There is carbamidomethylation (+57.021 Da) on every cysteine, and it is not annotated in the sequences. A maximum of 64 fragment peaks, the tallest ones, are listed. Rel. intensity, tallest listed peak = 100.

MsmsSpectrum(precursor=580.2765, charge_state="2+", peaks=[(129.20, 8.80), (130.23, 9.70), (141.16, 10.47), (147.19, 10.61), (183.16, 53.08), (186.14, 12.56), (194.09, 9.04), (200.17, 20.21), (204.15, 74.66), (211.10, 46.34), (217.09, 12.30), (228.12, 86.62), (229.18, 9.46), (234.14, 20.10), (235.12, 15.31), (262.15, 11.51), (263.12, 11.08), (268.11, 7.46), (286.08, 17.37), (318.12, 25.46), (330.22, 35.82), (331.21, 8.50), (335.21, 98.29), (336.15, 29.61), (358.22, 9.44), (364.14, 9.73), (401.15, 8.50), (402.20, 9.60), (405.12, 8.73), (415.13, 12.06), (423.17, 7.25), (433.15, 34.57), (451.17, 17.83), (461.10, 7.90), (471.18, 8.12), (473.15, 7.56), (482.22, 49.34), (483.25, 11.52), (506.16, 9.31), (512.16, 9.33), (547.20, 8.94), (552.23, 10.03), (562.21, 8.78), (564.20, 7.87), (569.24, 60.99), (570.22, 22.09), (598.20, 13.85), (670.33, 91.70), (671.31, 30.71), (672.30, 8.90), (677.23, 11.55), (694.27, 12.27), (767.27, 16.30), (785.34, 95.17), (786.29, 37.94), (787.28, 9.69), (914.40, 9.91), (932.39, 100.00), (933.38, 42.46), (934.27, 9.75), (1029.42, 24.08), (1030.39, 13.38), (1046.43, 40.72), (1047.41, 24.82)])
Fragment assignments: 147.19 y1, 204.15 y2, 335.21 y3, 482.22 y4, 569.24 y5, 670.33 y6, 785.34 y7, 932.39 y8, 1046.43 y9, 228.12 b2, 186.14 y2-H2O, 318.12 y3-NH3, 552.23 y5-NH3, 914.40 y8-H2O, 1029.42 y9-NH3, 211.10 b2-NH3, 358.22 b3-NH3, 473.15 b4-NH3, 200.17 a2, 483.25 y4 iso1, 570.22 y5 iso1, 671.31 y6 iso1, 786.29 y7 iso1, 933.38 y8 iso1, 1030.39 y9-NH3 iso1, 1047.41 y9 iso1
Best hit: LNFDTSFMGK, 0.99
Molecular formula: C52H78N12O16S; Calculated monoisotopic mass: 1158.5379 Da; Mass error: +0.4 ppm; Share of listed intensity explained: 67%; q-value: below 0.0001; From protein: Carbohydrate-selective porin OprB (Tery_4466, Q10WC1); Protein positions: 161-170; Neutral mass: 1158.538 Da; Order taken from the database: none

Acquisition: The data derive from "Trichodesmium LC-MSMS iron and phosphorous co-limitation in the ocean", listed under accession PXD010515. Source organism: Trichodesmium erythraeum IMS101. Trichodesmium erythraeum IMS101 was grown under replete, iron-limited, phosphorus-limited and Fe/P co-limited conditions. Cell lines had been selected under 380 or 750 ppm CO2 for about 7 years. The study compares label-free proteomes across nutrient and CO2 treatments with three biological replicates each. Recorded for this sample: strain: IMS101. Proteins were proteolysed with trypsin. Run on Orbitrap Fusion. Expect fragment mass errors of up to 0.5 m/z.